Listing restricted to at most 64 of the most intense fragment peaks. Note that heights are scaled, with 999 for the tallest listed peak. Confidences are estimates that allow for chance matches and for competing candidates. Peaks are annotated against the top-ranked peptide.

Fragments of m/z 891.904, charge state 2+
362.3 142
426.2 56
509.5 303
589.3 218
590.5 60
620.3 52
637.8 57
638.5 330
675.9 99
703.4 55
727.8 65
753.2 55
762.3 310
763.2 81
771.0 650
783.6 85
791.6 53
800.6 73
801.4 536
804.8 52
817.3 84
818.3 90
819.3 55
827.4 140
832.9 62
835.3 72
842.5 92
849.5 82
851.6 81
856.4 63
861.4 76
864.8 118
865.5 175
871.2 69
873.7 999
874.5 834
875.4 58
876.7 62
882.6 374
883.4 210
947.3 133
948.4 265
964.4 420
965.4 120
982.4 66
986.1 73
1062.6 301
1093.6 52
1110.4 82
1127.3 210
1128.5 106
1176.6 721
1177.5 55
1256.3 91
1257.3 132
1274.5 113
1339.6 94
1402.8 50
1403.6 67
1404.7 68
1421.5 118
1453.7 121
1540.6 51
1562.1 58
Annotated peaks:
* 362.3 = y4
* 509.5 = y5 +F
* 638.5 = y6 +E
* 801.4 = y7 +Y
* 948.4 = y8 +F
* 1062.6 = y9 +N
* 1176.6 = y10 +N
* 1339.6 = y11 +Y
* 1453.7 = y12 +N
* 1540.6 = y13 +S
* 771.0 = y13++
* 827.4 = y14++ +I
* 835.3 = b7
* 982.4 = b8 +F
* 1274.5 = b10 +YE
* 1421.5 = b11 +F
* 620.3 = y6-H2O
* 426.2 = b4-H2O
* 589.3 = b5-H2O
* 703.4 = b6-H2O
* 817.3 = b7-H2O
* 964.4 = b8-H2O
* 1127.3 = b9-H2O
* 1403.6 = b11-H2O
* 1404.7 = b11-NH3
* 882.6 = precursor-H2O++
* 965.4 = b8-H2O M+1
* 1177.5 = y10 M+1
Ranked matches: {"EISNYNNFYEFGTGK": "99%"}
Chemical formula: C81H111N19O27
Backbone bonds with an ion: 11 of 14
Measured neutral mass: 1781.793 Da
Residues whose order the peaks leave open: G12-K15

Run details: The study covers Bathymodiolus thermophilus and Bathymodiolus azoricus. The sample: material: gill tissue. enzyme=trypsin. MS2 resolution: low (0.5 m/z tolerance).